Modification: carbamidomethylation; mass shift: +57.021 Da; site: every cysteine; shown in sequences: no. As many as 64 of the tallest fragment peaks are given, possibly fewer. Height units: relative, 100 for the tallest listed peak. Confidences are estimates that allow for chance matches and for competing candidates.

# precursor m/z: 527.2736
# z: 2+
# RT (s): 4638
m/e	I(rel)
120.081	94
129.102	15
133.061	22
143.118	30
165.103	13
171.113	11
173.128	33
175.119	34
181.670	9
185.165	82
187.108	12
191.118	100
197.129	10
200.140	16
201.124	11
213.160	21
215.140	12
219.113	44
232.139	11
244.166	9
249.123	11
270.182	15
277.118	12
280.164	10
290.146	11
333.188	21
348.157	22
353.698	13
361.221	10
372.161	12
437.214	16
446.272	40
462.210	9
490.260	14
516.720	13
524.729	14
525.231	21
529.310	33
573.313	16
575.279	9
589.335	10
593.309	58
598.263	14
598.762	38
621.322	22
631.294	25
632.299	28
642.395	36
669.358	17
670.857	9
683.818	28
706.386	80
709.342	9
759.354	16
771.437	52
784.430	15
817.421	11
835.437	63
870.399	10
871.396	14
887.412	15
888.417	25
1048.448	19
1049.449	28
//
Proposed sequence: AFEIM[+15.9949]LTGR (0.99)
Molecular formula: C46H76N12O14S
Taxon: Mycobacterium tuberculosis
Observed mass: 1052.533 Da
Residues the ladder does not order: A1-F2
Marked peaks: 191.118 -> a2 | 120.081 -> Imm-F | 706.386 -> y6 | 835.437 -> y7 | 593.309 -> y5 | 771.437 -> y7-CH4SO | 219.113 -> b2 | 446.272 -> y4 | 642.395 -> y6-CH4SO | 175.119 -> y1 | 529.310 -> y5-CH4SO | 348.157 -> b3 | 333.188 -> y3 | 353.698 -> y6 2+ | 817.421 -> y7-H2O | 232.139 -> y2
Further peaks fit a co-eluting peptide: LVGLFCQQGHFDR, 3+, precursor 526.26. Ions: 213.160 -> b2 | 270.182 -> b3 | 290.146 -> y2 | 437.214 -> y3 | 631.294 -> y5 | 759.354 -> y6 | 887.412 -> y7

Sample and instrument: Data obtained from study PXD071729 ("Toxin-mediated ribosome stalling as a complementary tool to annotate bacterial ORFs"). Sampled organism(s): Mycobacterium tuberculosis H37Rv. The protein sample was treated with trypsin for digestion. Acquisition was done on Orbitrap Eclipse.